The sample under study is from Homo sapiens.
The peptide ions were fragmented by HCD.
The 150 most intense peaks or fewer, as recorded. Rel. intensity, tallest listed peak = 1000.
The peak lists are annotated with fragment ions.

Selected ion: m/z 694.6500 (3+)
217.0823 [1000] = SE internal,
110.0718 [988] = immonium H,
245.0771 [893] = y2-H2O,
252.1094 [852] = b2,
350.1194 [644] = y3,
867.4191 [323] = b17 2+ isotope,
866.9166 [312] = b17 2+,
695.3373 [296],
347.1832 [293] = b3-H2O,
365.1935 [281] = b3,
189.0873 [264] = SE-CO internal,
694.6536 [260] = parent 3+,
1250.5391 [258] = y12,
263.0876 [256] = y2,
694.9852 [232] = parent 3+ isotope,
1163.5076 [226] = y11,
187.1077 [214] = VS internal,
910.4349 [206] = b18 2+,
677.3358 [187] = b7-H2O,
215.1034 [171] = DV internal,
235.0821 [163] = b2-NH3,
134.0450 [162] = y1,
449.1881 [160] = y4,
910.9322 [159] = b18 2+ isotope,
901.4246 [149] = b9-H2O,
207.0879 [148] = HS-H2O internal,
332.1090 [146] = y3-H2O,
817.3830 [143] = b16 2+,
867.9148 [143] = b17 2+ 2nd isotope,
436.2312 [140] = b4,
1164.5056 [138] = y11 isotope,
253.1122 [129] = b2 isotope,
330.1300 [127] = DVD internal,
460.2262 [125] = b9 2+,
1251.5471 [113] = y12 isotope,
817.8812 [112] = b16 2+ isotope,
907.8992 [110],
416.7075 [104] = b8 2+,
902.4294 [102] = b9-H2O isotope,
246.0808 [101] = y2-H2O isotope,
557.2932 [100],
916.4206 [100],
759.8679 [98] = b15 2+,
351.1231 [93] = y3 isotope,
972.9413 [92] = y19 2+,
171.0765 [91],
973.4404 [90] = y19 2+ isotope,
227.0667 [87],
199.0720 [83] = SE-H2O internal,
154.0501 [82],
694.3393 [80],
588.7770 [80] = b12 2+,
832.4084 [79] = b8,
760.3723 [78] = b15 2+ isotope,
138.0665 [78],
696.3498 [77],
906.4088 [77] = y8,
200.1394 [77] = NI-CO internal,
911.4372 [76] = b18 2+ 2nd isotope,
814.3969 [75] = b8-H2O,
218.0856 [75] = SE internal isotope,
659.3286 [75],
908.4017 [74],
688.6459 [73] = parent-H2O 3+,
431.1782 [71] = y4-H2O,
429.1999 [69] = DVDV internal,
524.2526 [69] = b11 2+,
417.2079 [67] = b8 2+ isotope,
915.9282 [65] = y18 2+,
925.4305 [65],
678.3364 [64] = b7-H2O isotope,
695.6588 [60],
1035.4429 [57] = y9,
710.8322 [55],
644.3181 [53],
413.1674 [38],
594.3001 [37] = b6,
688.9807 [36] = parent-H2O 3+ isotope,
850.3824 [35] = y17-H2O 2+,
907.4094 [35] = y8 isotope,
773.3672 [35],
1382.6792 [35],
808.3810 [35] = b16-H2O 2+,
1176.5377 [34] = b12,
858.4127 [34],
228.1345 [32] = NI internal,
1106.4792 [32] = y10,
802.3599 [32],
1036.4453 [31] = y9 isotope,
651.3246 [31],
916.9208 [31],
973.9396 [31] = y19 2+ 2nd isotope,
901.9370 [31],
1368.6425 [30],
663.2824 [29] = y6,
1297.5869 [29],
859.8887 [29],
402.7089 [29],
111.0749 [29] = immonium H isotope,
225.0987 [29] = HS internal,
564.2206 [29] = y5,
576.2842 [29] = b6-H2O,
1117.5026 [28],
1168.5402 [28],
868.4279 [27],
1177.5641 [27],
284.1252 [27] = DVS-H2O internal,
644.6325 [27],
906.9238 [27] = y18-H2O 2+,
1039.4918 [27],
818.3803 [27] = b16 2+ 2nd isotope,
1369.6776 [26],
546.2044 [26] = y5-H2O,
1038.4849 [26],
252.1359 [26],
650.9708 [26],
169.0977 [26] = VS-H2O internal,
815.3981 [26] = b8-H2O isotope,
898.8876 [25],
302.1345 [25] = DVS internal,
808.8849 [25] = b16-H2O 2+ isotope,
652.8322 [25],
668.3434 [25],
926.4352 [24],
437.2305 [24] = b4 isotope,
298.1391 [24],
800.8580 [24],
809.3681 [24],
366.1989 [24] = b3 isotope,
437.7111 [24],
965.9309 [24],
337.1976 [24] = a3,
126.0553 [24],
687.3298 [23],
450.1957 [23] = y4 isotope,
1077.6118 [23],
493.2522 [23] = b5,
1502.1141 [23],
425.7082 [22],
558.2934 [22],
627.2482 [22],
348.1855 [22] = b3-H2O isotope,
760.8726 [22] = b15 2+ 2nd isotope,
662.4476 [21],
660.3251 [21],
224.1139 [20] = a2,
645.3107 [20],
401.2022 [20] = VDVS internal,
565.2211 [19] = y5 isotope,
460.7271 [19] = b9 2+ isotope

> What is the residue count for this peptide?
Residue count: 20.

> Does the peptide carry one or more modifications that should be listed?
Modifications to report: none.

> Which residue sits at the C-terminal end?
Aspartate (D)

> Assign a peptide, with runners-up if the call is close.
HNIAGTTHSGAEKDVDVSED (prob. 0.99)

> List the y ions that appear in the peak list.
y1, y2, y3, y4, y5, y6, y8, y9, y10, y11, y12, y18 and y19.

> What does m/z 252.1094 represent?
m/z 252.1094, ion b2, the first 2 residues (HN), charge 1+.

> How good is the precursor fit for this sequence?
The calculated m/z equals 694.6505; accordingly, the error equals -0.8 ppm.